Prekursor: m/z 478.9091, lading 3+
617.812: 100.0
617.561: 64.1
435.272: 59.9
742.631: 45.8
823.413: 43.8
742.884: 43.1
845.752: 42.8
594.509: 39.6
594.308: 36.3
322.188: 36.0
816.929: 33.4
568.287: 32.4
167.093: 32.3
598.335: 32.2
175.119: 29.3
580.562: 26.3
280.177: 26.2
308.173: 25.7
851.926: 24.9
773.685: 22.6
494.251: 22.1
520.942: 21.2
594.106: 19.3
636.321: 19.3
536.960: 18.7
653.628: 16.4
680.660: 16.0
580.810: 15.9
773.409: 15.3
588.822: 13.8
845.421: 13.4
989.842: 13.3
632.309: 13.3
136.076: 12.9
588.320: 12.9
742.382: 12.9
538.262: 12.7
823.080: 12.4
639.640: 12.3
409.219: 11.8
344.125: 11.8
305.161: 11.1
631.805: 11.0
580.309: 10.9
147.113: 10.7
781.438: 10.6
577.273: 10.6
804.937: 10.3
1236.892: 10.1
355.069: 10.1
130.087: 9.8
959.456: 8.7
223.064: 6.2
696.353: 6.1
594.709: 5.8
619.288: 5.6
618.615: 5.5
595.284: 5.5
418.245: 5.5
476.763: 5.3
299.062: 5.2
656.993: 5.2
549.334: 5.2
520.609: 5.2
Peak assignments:
175.119  y1
322.188  y2
435.272  y3
598.335  y4
308.173  b2
409.219  b3
538.262  b4
595.284  b5
305.161  y2-NH3
418.245  y3-NH3
823.413  y6-NH3
577.273  b5-H2O
167.093  a1
280.177  a2
136.076  imm(Y)
Best candidate: [Carbamidomethyl]-HLTEGNQYLFR (0.40); else H[Carbamidomethyl]LTEGNQYLFR (0.30)
Neutral mass: 1433.705 Da

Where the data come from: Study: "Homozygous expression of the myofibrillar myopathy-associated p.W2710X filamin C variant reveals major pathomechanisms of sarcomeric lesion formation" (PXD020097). The sample was taken from Mus musculus. Conditions of this sample: material: soleus muscle fiber sarcoplasm, laser-microdissected; extract: tryptic digest. The protease used was trypsin. MS/MS acquired on Q Exactive.